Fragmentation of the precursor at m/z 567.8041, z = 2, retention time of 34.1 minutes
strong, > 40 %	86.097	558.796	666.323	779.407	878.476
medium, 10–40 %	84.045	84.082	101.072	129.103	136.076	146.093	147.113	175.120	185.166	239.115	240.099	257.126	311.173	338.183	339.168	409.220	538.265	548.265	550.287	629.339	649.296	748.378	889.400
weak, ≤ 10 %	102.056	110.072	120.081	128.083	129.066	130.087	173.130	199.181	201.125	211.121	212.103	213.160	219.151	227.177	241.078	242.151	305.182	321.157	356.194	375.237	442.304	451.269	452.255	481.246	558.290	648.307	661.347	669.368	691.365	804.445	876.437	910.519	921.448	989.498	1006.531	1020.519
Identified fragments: 175.120 (y(1) +R), 338.183 (y(2) +Y), 409.220 (y(3) +A), 538.265 (y(4) +E), 666.323 (y(5) +Q), 779.407 (y(6) +L), 878.476 (y(7) +V), 1006.531 (y(8) +Q), 257.126 (b(2) +QQ), 356.194 (b(3) +V), 321.157 (y(2)-NH3), 648.307 (y(5)-H2O), 649.296 (y(5)-NH3), 239.115 (b(2)-H2O), 240.099 (b(2)-NH3), 339.168 (b(3)-NH3), 451.269 (b(4)-H2O), 452.255 (b(4)-NH3), 101.072 (a(1)), 558.796 (precursor-H2O++), 185.166 (int(VL-CO)), 213.160 (int(VL)), 242.151 (int(LQ)), 84.045 (imm. E-H2O), 86.097 (imm. L/I), 102.056 (imm. E), 136.076 (imm. Y)
Sequence: QQVLQEAYR
Probability correct: 99%
Elemental formula: C49H79N15O16; Theoretical neutral mass: 1133.5829 Da; Share of listed intensity explained: 70%; Bond coverage: 8 of 8; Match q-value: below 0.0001; Species: Homo sapiens; Neutral mass: 1133.594 Da; Stretches of unproven order: none

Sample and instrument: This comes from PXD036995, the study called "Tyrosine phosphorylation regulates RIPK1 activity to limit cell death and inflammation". The sample material stems from Homo sapiens. The study asks how tyrosine phosphorylation of RIPK1 regulates TNF-induced cell death and inflammation. For the proteomics part, Flag-tagged human RIPK1 was overexpressed in HEK293T cells and immunoprecipitated to identify associated proteins, including candidate kinases, by LC-MS/MS of excised gel bands. Conditions of this sample: strain: HEK293T; material: cells; genotype: overexpression of Flag-tagged human RIPK1; treatment: anti-Flag pull-down of Flag-RIPK1; extract: anti-Flag immunoprecipitate, in-gel tryptic digest. Digestion: trypsin. The mass spectrometer used was Orbitrap Fusion, with HCD as the fragmentation method.